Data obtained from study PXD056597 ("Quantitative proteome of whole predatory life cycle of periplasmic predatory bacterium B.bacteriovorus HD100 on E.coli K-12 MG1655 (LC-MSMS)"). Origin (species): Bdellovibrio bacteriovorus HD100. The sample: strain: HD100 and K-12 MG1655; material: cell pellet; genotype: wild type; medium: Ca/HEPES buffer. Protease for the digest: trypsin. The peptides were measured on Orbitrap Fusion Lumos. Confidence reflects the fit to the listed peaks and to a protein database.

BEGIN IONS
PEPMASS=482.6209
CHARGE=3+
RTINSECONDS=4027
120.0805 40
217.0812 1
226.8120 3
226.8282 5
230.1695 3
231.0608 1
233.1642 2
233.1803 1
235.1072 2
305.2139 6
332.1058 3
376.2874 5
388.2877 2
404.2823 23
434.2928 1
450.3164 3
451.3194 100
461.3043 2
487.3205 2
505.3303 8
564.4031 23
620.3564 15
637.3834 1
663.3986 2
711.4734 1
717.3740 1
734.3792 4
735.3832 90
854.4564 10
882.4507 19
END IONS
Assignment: (+304.21)-VTDDFIK(+304.21) (near certain)
Formula: C54[13C]14H110N10[15N]4O19
Monoisotopic mass: 1444.8423 Da
Share of listed intensity explained: 92%
Bonds covered: 6 of 6
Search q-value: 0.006
Precursor neutral mass: 1444.841 Da
Residues whose order the peaks leave open: none
What each peak is:
y1: 451.3194
y2: 564.4031
y3: 711.4734
b1: 404.2823
b2: 505.3303
b3: 620.3564
b4: 735.3832
b5: 882.4507
y1-NH3: 434.2928
b2-H2O: 487.3205
b4-H2O: 717.3740
a1: 376.2874
a5: 854.4564
int(TD): 217.0812
int(DD): 231.0608
int(TDD): 332.1058
immonium F: 120.0805
intact tag: 305.2139